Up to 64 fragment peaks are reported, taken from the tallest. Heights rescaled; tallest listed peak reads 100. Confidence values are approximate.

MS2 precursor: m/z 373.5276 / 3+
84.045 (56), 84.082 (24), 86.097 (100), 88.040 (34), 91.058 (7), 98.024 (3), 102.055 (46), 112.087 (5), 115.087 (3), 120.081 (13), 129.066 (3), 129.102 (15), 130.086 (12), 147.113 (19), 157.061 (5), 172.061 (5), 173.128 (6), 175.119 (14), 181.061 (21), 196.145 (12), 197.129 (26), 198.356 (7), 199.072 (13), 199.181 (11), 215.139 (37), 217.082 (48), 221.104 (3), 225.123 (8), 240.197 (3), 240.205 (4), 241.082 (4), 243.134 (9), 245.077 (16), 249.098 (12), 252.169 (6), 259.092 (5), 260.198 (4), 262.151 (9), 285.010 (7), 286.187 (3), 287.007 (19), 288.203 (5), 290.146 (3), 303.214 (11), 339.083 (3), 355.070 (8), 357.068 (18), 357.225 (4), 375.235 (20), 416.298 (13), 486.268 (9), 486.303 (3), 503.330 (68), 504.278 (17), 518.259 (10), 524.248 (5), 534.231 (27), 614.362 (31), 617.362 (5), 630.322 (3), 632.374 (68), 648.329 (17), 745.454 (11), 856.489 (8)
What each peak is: 84.045 is Imm-E-H2O, 84.082 is Imm-K-NH3, 86.097 is Imm-L/I, 88.040 is a1, 102.055 is Imm-E, 112.087 is Imm-R-NH3, 129.102 is y1-H2O, 130.086 is y1-NH3, 147.113 is y1, 215.139 is EL-CO internal, 217.082 is a2, 225.123 is EL-H2O internal, 241.082 is EE-H2O internal, 243.134 is EL internal, 245.077 is b2, 252.169 is y4^2, 259.092 is EE internal, 286.187 is y2-NH3, 303.214 is y2, 357.225 is SLR internal, 416.298 is y3, 486.268 is ESLR internal, 486.303 is y4-NH3, 503.330 is y4, 614.362 is y5-H2O, 632.374 is y5, 745.454 is y6, 856.489 is y7-H2O
What it could be: {"DEELESLRK": "99%"}
Chemical formula: C46H79N13O19 | Mass error: -0.5 ppm | Intensity explained: 66% | Bonds covered: 7 of 8 | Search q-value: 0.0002 | Stretches of unproven order: D1-E2

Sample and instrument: Species sampled: Schistosoma mansoni. Experimental condition: material: esophageal fragment; time: adult, 45 days after mouse infection. The peptides come from proteins digested with trypsin.